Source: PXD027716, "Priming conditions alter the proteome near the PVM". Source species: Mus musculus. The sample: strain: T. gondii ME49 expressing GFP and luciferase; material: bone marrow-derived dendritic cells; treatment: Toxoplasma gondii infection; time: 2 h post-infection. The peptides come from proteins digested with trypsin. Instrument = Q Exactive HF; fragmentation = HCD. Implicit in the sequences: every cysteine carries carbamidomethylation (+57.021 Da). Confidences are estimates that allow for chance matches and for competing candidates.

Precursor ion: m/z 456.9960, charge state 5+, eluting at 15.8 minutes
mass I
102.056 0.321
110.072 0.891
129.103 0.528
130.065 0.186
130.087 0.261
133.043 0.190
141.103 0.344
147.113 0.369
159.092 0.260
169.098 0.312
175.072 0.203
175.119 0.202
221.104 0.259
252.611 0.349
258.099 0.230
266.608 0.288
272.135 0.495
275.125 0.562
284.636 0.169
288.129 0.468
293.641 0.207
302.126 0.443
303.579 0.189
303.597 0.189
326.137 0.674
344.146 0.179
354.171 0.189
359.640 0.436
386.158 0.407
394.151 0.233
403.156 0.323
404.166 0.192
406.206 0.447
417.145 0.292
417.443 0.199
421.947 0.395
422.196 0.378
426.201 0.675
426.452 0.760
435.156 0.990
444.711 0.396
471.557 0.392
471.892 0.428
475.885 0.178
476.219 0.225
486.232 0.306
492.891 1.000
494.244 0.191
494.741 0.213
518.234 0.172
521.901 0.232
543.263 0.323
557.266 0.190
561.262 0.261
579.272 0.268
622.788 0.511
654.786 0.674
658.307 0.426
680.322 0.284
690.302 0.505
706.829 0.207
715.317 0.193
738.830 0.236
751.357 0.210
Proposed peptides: {"HHCPADSPASWM[+15.9949]HAHHGSSR": 0.99}
Theoretical neutral mass: 2279.9450 Da
Precursor error: -0.6 ppm
Matched intensity: 55%
Bond coverage: 15 of 19
From protein: Plexin-A1 (Plxna1, P70206)
Protein positions: 839-858
Protein's organism: Mus musculus
Order not fixed by the main ion series: S10-W11, G17-S19
Interpreted peaks:
y13^3	492.891
b3	435.156
Imm-H	110.072
y11^2	654.786
b2	275.125
y11-CH4SO^2	622.788
y12^2	690.302
y5^2	272.135
y4	406.206
b5^2	302.126
b6^2	359.640
y12-CH4SO^2	658.307
y8^2	444.711
internal PA-CO	141.103
b7^2	403.156
y5	543.263
internal PA	169.098
y9-CH4SO^2	486.232
b3-H2O	417.145
b4^2	266.608
y6	680.322
Imm-W	159.092
y13^2	738.830
b7-H2O^2	394.151
y14^3	521.901
y7	751.357
y13-CH4SO^2	706.829
internal SS	175.072
y1	175.119
Imm-C(cam)	133.043
y9^2	518.234